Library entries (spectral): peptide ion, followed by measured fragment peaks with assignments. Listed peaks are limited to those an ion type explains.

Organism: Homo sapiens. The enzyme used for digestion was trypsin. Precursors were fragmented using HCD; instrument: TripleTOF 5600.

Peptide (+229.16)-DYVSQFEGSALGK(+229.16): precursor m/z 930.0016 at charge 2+
120.0808 10 imm. F
136.0756 12 imm. Y
216.0979 7 int(SQ)
230.1706 100 whole tag
277.1208 3 int(FE)
345.1986 64 b_1
376.2776 19 y_1
433.2997 19 y_2
480.2686 30 a_2
508.2639 38 b_2
546.3851 8 y_3
574.3257 3 y_9-H2O^2+
579.3387 13 a_3
607.3312 17 b_3
617.4193 4 y_4
666.3726 4 a_4
694.3649 8 b_4
761.4747 7 y_6
794.4285 6 a_5
804.4117 4 b_5-H2O
822.4280 11 b_5
941.5022 3 a_6
969.4935 3 b_6
Estimated confidence: firm

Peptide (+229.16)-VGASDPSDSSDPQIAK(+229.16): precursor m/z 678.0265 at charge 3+
230.1708 100 whole tag
282.1086 5 int(SDP-H2O)
300.1199 4 int(SDP)
301.2450 9 a_1
329.2408 10 b_1
376.2782 41 y_1
386.2644 9 b_2
447.3159 65 y_2
457.2973 7 b_3
544.3362 9 b_4
560.4019 29 y_3
659.3618 67 b_5
671.4366 6 y_4-NH3
785.5140 12 y_5
958.4730 9 b_8
1247.5684 6 b_11
Estimated confidence: firm

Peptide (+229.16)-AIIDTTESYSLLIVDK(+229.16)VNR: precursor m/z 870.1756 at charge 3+
136.0760 33 imm. Y
158.0926 5 y_1-NH3
175.1193 21 y_1
230.1708 100 whole tag
272.1354 3 y_2-NH3
273.2135 10 a_1
301.2083 21 b_1
373.2488 7 y_4^2+
386.2981 6 a_2
414.2922 18 b_2
527.3766 12 b_3
572.3611 3 int(VDK(+229.16))
642.4027 28 b_4
725.4344 6 b_5-H2O
728.4739 4 y_4-NH3
732.4135 3 y_17^3+
743.4467 8 b_5
745.4894 11 y_4
826.4841 7 b_6-H2O
843.4865 6 y_5-NH3
844.4935 8 b_6
860.5172 4 y_5
955.5374 5 b_7-H2O
959.5791 5 y_6
973.5390 8 b_7
1042.5593 6 b_8-H2O
1060.5649 8 b_8
1072.6613 10 y_7
1185.7482 5 y_8
1292.6652 3 b_10-H2O
1310.6685 3 b_10
1385.8538 3 y_10
Estimated confidence: firm

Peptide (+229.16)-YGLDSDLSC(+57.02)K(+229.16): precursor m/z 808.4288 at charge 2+
136.0757 3 imm. Y
230.1707 100 whole tag
300.0836 1 int(DSD-H2O)
318.0941 2 int(DSD)
365.2401 8 a_1
376.2777 10 y_1
393.2364 8 b_1
450.2580 11 b_2
535.3452 3 a_3
536.3172 5 y_2
563.3421 3 b_3
623.3472 4 y_3
678.3718 10 b_4
736.4266 4 y_4
880.4336 10 b_6
1080.5613 2 b_8
Estimated confidence: firm